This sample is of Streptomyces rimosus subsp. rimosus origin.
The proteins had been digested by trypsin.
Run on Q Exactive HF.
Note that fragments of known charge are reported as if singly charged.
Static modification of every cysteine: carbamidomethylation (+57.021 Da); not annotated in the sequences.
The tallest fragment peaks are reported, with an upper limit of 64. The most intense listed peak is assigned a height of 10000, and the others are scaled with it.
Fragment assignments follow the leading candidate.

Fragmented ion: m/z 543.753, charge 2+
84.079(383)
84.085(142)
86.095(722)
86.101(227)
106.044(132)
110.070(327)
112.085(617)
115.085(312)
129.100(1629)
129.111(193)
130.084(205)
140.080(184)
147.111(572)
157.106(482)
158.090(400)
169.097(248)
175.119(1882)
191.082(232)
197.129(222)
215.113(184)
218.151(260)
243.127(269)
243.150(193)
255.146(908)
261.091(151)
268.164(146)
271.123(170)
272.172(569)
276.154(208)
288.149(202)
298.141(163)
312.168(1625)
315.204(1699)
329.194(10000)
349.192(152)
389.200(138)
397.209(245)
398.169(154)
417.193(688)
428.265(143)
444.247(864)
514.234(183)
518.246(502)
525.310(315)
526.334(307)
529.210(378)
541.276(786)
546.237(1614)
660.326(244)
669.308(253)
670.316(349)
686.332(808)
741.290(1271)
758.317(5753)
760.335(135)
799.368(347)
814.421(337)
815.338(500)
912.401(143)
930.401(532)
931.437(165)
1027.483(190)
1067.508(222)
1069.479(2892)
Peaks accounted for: 175.12: y1; 272.17: y2; 329.19: y3; 541.28: y5; 670.32: y6; 799.37: y7; 930.40: y8; 288.15: b2; 417.19: b3; 546.24: b4; 758.32: b6; 815.34: b7; 912.40: b8; 158.09: y1-17; 255.15: y2-17; 312.17: y3-17; 271.12: b2-17; 529.21: b4-17; 741.29: b6-17; 389.20: a3; 261.09: internal-ME
Match: RMEEPDGPR
Assignment confidence: 99%
Molecular formula: C43H71N15O16S
Explained intensity: 61%
Bonds covered: 7 of 8
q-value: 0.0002
From protein: Proteasome subunit beta (prcB, A0ABY3ZBB1)
Protein positions: 246-254
Taxon: Streptomyces rimosus
Measured neutral mass: 1085.491 Da
Order not shown by the fragments: P5-D6